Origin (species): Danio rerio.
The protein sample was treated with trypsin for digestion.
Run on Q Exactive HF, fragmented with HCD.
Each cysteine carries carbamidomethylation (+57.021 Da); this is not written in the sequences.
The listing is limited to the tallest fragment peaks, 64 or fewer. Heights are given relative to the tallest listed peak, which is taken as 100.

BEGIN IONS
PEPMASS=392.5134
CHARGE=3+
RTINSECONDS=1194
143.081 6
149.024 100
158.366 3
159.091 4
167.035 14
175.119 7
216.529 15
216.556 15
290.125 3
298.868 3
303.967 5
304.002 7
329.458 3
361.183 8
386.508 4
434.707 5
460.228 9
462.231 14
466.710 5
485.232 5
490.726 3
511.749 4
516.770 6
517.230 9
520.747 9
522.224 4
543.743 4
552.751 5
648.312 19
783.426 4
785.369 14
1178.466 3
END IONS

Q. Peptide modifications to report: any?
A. Yes. Present: oxidation on M4.

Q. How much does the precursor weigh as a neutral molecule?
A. 1174.518 Da, from (m/z − 1.00728) × 3.

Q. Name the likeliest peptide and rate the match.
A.
1) AATM[+15.9949]HWTGER: 0.99

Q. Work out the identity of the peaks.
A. 143.081 -> b2, 159.091 -> imm(W), 175.119 -> y1, 361.183 -> y3, 386.508 -> parent-H2O 3+, 434.707 -> y7-CH4SO 2+, 462.231 -> y4, 466.710 -> y7 2+, 485.232 -> y8-CH4SO 2+, 517.230 -> y8 2+, 520.747 -> y9-CH4SO 2+, 543.743 -> y9-H2O 2+, 552.751 -> y9 2+, 648.312 -> y5, 785.369 -> y6